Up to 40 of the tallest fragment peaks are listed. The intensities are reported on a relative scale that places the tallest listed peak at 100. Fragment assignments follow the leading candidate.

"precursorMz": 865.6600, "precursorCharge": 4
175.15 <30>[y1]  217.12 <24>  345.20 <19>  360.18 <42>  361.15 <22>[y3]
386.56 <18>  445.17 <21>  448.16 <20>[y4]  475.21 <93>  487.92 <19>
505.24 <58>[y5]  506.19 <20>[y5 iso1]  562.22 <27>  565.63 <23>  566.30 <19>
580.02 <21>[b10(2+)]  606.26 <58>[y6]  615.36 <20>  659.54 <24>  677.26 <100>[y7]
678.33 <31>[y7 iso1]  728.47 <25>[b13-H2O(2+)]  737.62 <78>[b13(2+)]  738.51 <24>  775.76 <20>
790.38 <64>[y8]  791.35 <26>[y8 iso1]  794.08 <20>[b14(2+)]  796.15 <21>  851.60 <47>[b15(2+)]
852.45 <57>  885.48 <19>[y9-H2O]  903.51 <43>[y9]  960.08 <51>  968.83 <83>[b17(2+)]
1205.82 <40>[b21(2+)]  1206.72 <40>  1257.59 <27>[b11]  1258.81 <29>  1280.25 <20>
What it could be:
1) VAHLGC[Nethylmaleimide]HSDLVTDLDFSPFDDFLLATGSADR, confident, 99%
Error: +0.6 ppm | Explained intensity: 58% | Bond coverage: 15 of 30 | Source protein: Coronin-7 (CORO7, P57737) | Protein's organism: Homo sapiens | Measured neutral mass: 3458.611 Da | Order taken from the database: V1-L10, T12-D13, F16-S17, P18-D21, A29-D30

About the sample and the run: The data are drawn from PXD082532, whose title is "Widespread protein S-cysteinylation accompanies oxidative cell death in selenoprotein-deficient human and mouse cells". Species in the dataset: Homo sapiens and Mus musculus. Conditions of this sample: extract: in-gel tryptic digest. The proteins had been digested by trypsin. Fragmentation by HCD; spectra measured on Orbitrap Fusion Lumos. Fragment m/z values are accurate only to about 0.5.